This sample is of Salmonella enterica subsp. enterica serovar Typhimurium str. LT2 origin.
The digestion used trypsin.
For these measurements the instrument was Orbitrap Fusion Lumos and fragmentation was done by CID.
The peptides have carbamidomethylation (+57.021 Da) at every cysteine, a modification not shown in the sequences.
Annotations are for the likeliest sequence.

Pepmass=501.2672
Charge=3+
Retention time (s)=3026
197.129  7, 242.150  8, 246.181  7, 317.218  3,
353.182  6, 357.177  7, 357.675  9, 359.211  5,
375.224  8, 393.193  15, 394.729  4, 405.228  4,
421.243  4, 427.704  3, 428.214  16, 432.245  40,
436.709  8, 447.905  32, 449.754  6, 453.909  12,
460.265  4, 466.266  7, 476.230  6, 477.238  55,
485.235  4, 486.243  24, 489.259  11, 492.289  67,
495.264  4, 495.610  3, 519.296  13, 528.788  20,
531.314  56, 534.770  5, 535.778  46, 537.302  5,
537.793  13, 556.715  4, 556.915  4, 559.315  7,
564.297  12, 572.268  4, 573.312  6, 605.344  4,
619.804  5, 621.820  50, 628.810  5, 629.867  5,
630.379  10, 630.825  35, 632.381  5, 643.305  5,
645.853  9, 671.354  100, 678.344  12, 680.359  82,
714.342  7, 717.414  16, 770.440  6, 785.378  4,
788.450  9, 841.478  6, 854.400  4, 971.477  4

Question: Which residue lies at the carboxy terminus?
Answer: Residue: lysine (K).

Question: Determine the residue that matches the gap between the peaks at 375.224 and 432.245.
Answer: The distance between the peaks is 57.021, which fits the residue mass of glycine (G), 57.021.

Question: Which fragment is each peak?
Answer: y2 (246.18), y3 (375.22), y4 (432.25), y5 (531.31), y6 (630.38), y7 (717.41), y7^2 (359.21), y8 (788.45), y8^2 (394.73), y12^2 (537.79), y13^2 (573.31), y14^2 (630.83), y15^2 (680.36), y15^3 (453.91), b3 (242.15), b4 (357.18), b5 (428.21), b6 (485.24), b7 (572.27), b8 (643.31), b9 (714.34), b10 (785.38), b12 (971.48), y8-H2O (770.44), y9-H2O (841.48), y9-H2O^2 (421.24), y12-H2O^2 (528.79), y14-H2O^2 (621.82), y15-H2O^2 (671.35), b11-H2O (854.40), parent-H2O^3 (495.26)

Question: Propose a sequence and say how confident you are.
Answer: AAVDAGSAAASVVGEVK
Confidence in the match: 0.99
Other candidates: none